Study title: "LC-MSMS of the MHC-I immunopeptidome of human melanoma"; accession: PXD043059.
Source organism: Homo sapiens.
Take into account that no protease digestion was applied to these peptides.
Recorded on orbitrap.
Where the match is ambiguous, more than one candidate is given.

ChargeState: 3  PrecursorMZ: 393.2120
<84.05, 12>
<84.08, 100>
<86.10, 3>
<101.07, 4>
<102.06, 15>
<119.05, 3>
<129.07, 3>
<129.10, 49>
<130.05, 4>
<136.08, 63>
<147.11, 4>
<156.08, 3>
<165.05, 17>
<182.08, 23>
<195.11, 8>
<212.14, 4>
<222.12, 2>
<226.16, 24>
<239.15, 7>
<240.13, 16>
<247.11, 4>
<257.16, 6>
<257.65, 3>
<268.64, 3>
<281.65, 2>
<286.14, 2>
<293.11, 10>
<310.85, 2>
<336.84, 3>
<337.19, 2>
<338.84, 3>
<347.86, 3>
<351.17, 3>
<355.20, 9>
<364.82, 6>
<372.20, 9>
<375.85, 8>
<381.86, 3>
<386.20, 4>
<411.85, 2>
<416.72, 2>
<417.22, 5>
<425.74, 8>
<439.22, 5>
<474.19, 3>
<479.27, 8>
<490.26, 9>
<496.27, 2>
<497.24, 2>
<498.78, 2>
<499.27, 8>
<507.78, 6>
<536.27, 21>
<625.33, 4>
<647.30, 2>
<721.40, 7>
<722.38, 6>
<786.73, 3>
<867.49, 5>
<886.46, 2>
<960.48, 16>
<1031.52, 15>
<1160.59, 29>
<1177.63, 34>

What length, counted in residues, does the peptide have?
The peptide is 9 residues long.

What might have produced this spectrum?
KQKEQPKEY
Match confidence: 99%
Other candidates: none

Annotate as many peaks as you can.
84.05 immonium E-H2O
84.08 immonium K-NH3
101.07 immonium Q
102.06 immonium E
136.08 immonium Y
182.08 y1
239.15 b2-H2O
240.13 b2-NH3
257.16 b2
257.65 b4 2+
268.64 y4 2+
293.11 y2-H2O
337.19 int. PKE-H2O
355.20 int. PKE
386.20 int. QKE
425.74 b7-NH3 2+
439.22 y3
490.26 b8-NH3 2+
498.78 b8 2+
536.27 y4
625.33 b5-NH3
647.30 y5-NH3
721.40 b6-H2O
722.38 b6-NH3
867.49 b7
1031.52 y8-H2O
1177.63 precursor

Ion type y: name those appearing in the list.
y1, y3 and y4.

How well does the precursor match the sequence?
The calculated m/z equals 393.2119; accordingly, the error equals +0.2 ppm.